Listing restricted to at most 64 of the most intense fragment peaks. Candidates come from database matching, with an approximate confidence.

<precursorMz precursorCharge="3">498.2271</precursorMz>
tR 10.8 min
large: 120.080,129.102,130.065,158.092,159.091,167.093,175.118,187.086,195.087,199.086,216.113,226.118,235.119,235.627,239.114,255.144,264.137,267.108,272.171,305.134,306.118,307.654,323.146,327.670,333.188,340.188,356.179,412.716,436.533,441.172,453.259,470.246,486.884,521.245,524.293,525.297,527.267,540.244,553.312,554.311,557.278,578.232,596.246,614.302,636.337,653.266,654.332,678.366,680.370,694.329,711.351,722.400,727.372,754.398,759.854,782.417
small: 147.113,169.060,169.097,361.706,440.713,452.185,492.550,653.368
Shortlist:
1. ANHEGSWPSH[+57.0215]GTR (likely)
Observed mass: 1491.659 Da
Peak labels: a2 (158.092) | immonium W (159.091) | b2-NH3 (169.060) | y1 (175.118) | y4^2+ (264.137) | b3-H2O (305.134) | b3-NH3 (306.118) | y5^2+ (307.654) | b3 (323.146) | y3 (333.188) | y6^2+ (356.179) | y11^3+ (436.533) | b4 (452.185) | precursor-NH3^3+ (492.550) | y9^2+ (521.245) | y4 (527.267) | b6-H2O (578.232) | b6 (596.246) | y5 (614.302) | y6-NH3 (694.329) | y6 (711.351)

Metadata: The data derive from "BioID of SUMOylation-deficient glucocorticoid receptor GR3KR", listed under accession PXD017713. Sample: Homo sapiens. Sample conditions: strain: Flp-In 293 T-REx; material: cells; genotype: BirA*-GR3KR SUMOylation-deficient glucocorticoid receptor (K277,293,703R), tetracycline-inducible; treatment: dexamethasone; time: 6 h; extract: Strep-Tactin biotin pull-down. Proteins were proteolysed with trypsin. MS instrument: LTQ Orbitrap Elite | fragmentation: HCD.